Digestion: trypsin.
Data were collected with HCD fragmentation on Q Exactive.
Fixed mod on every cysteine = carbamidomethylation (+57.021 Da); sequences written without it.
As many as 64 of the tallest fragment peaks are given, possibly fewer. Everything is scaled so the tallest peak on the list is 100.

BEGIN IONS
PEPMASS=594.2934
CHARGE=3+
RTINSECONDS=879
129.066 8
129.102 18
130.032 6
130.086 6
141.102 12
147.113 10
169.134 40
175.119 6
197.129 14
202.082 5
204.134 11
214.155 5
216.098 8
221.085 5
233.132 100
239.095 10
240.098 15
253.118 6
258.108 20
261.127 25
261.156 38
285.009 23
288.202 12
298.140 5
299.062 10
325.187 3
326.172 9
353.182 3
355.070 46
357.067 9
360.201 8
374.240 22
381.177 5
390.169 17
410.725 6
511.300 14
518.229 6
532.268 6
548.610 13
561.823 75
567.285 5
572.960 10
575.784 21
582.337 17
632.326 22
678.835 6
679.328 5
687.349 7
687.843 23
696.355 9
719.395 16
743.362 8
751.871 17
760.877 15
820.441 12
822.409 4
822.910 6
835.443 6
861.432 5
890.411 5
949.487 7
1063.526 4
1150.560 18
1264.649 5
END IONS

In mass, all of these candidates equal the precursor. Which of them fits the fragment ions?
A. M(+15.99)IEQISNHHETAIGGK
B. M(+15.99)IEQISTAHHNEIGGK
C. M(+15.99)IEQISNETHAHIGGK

(C)
The counts of b and y ions that match are 15 for A, 14 for B and 20 for C.

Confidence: 0.99
Annotated peaks:
129.102	y1-H2O
130.086	y1-NH3
147.113	y1
197.129	b2-CH4SO
202.082	int(SN)
204.134	y2
233.132	a2
240.098	int(EQ-H2O)
258.108	int(EQ)
261.127	b2
261.156	y3
326.172	b3-CH4SO
360.201	y7²⁺
374.240	y4
390.169	b3
410.725	y8²⁺
511.300	y5
518.229	b4
532.268	y10²⁺
572.960	p-CH4SO³⁺
575.784	y11²⁺
582.337	y6
632.326	y12²⁺
687.349	y13-H2O²⁺
687.843	y13-NH3²⁺
696.355	y13²⁺
719.395	y7
820.441	y8
949.487	y9
1063.526	y10
1150.560	y11